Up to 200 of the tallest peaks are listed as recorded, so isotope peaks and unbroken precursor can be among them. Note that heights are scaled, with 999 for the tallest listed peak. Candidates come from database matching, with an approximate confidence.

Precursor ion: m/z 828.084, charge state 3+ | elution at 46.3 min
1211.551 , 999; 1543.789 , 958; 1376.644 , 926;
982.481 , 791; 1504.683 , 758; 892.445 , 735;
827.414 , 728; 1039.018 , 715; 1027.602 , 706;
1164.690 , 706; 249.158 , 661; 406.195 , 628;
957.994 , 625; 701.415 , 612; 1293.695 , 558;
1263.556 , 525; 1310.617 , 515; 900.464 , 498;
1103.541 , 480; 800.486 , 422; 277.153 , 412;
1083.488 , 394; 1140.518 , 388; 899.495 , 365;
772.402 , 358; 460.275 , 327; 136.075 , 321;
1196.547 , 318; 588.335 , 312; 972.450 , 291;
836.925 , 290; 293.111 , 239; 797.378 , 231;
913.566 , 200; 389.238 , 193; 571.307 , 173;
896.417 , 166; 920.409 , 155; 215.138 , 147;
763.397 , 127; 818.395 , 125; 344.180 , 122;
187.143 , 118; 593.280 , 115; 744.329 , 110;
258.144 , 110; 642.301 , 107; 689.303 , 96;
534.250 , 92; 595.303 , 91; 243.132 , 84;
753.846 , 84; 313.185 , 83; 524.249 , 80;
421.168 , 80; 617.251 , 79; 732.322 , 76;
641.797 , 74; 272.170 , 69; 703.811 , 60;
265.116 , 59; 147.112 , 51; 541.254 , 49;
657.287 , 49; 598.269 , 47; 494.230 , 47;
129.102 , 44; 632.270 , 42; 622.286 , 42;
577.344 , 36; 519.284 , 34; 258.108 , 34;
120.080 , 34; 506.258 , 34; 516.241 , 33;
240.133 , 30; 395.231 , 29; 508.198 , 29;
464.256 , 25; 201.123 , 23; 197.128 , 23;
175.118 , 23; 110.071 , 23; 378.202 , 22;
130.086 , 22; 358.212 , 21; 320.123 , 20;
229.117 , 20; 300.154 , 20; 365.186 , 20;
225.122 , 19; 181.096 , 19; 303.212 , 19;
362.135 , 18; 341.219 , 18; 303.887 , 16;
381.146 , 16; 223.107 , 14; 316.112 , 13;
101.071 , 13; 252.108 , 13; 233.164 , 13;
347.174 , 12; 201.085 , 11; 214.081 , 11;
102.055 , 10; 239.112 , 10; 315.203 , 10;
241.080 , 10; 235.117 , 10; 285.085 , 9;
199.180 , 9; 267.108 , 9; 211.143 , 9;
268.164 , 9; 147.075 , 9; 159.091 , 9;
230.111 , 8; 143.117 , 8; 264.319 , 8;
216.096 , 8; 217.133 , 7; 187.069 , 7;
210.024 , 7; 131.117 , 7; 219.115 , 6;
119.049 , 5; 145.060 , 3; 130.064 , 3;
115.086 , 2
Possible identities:
- IYELYQESYEHNLVIQALEK (99%)
Calculated mass: 2481.2428 Da | Explained intensity: 54% | Protein match: Prefoldin subunit 2 (PPAR00522_LOCUS16752, A0A7S0VD46) | Residues: 33-52
Fragment ions: imm(Q) = 101.071 | imm(E) = 102.055 | imm(H) = 110.071 | y1-H2O = 129.102 | y1-NH3 = 130.086 | imm(Y) = 136.075 | y1 = 147.112 | int EL-CO = 215.138 | int EL-H2O = 225.122 | int QE-CO = 230.111 | int EH-CO = 239.112 | int EL = 243.132 | a2 = 249.158 | int HN = 252.108 | int QE = 258.108 | y2-H2O = 258.144 | int YE-CO = 265.116 | int EH = 267.108 | b2 = 277.153 | int YE = 293.111 | int IQA = 313.185 | int VIQ = 341.219 | a3 = 378.202 | y3 = 389.238 | b3 = 406.195 | int YQE = 421.168 | y4 = 460.275 | int HNLV = 464.256 | int EHNL = 494.230 | int YQES = 508.198 | b4 = 519.284 | int ELYQ = 534.250 | y5-NH3 = 571.307 | y5 = 588.335 | y6 = 701.415 | y13-H2O 2+ = 763.397 | y13 2+ = 772.402 | y7 = 800.486 | y14 2+ = 836.925 | y15-NH3 2+ = 892.445 | y8 = 913.566 | y16 2+ = 982.481 | y9 = 1027.602 | y17 2+ = 1039.018 | y18 2+ = 1103.541 | y10 = 1164.690 | y11 = 1293.695 | y13 = 1543.789

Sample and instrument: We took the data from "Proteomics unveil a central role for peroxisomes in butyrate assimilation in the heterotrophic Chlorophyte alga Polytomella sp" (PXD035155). This one is from Polytomella sp. SAG 198.80. Experimental condition: strain: SAG 198.80; material: cells; medium: HAP medium with acetate (1 gC/L); time: exponential growth phase. The digestion used trypsin. Mass spectrometer: Q Exactive HF.